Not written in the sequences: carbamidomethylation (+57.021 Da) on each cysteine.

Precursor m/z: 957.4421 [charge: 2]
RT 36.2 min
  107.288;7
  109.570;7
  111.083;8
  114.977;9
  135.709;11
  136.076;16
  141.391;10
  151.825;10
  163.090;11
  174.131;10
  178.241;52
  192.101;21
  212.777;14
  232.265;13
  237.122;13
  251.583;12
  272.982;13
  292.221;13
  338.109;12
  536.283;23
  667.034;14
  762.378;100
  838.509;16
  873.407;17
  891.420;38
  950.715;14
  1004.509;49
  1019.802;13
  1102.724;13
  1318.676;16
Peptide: YTTDDNTVIEPEGNAFK, 90%
Modifications: none | Molecular formula: C83H124N20O32 | Theoretical neutral mass: 1912.8691 Da | Mass error: +0.3 ppm | Stretches of unproven order: Y1-V8, P11-E12, G13-K17
Matched peaks:
* 136.076 = imm(Y)
* 237.122 = a2
* 536.283 = y5
* 762.378 = y7
* 873.407 = y8-H2O
* 891.420 = y8
* 1004.509 = y9

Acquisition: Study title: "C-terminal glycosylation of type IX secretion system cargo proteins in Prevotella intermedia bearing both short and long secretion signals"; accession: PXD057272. This one is from Prevotella intermedia ATCC 25611 = DSM 20706. Protein digestion was performed with trypsin. Instrument for these spectra: Orbitrap Fusion Lumos.